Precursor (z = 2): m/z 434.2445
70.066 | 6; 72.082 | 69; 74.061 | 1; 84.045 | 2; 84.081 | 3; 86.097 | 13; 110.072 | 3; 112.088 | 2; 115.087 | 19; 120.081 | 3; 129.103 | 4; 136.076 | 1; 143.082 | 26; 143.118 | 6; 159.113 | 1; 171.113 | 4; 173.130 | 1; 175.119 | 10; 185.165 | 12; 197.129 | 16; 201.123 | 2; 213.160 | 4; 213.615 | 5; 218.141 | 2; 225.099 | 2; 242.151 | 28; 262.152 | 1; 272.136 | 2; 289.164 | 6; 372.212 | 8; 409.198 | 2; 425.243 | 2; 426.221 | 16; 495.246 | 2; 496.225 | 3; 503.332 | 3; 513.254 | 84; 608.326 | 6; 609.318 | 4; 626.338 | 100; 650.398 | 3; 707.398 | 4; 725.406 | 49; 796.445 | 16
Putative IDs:
1) AAVLSHNR: almost certain, 99%
Monoisotopic mass: 866.4722 Da | Precursor mass error: +2.5 ppm | Explained intensity: 89% | Cleavages seen: 7 of 7 | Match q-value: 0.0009 | Protein: Dolichyl-diphosphooligosaccharide--protein glycosyltransferase subunit 2 (RPN2, P04844) | Location: 259-266 | Species: Homo sapiens | Order not fixed by the main ion series: none
Labelled peaks:
70.066 | 6 <none>; 72.082 | 69 <immonium V>; 74.061 | 1 <none>; 84.045 | 2 <none>; 84.081 | 3 <none>; 86.097 | 13 <immonium L/I>; 110.072 | 3 <immonium H>; 112.088 | 2 <immonium R-NH3>; 115.087 | 19 <a2>; 120.081 | 3 <none>; 129.103 | 4 <none>; 136.076 | 1 <none>; 143.082 | 26 <b2>; 143.118 | 6 <internal-AV-CO>; 159.113 | 1 <none>; 171.113 | 4 <internal-AV>; 173.130 | 1 <internal-LS-CO>; 175.119 | 10 <y1>; 185.165 | 12 <internal-VL-CO>; 197.129 | 16 <none>; 201.123 | 2 <internal-LS>; 213.160 | 4 <internal-VL>; 213.615 | 5 <none>; 218.141 | 2 <none>; 225.099 | 2 <internal-SH>; 242.151 | 28 <b3>; 262.152 | 1 <none>; 272.136 | 2 <y2-NH3>; 289.164 | 6 <y2>; 372.212 | 8 <none>; 409.198 | 2 <y3-NH3>; 425.243 | 2 <prec-H2O++>; 426.221 | 16 <y3>; 495.246 | 2 <y4-H2O>; 496.225 | 3 <y4-NH3>; 503.332 | 3 <none>; 513.254 | 84 <y4>; 608.326 | 6 <y5-H2O>; 609.318 | 4 <y5-NH3>; 626.338 | 100 <y5>; 650.398 | 3 <none>; 707.398 | 4 <y6-H2O>; 725.406 | 49 <y6>; 796.445 | 16 <y7>

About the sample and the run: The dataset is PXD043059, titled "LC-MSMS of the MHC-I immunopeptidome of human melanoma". The sample was taken from Homo sapiens. Which protease was used? None; the peptides were measured undigested. Mass spectrometer: orbitrap.